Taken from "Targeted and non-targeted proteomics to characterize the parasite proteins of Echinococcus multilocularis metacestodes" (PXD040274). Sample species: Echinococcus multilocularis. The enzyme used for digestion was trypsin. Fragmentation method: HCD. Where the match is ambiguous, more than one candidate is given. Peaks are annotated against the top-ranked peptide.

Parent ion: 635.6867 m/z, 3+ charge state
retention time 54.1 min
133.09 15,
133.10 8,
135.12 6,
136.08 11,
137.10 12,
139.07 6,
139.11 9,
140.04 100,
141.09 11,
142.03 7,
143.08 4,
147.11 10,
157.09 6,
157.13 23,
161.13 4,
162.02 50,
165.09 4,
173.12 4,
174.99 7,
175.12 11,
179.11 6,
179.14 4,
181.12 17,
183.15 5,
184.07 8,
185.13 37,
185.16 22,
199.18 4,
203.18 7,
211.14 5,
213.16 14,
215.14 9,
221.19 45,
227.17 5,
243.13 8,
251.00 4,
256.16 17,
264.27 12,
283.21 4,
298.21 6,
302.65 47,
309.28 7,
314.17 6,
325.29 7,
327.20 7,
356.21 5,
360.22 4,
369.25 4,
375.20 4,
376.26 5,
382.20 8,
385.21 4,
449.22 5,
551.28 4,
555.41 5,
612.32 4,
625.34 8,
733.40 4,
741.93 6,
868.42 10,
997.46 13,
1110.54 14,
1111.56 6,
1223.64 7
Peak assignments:
175.12 y1 +R
375.20 y3 +AE
625.34 y5 +HL
868.42 y7 +NE
997.46 y8 +E
1110.54 y9 +L
1223.64 y10 +I
612.32 y10^2
733.40 y12^2 +LE
185.13 b2 +IA
298.21 b3 +L
369.25 b4 +A
157.13 a2
Candidates:
  IALAALEILENEHLAER | high, 99%
Modifications: none
Elemental formula: C84H141N23O27
Mass error: +0.8 ppm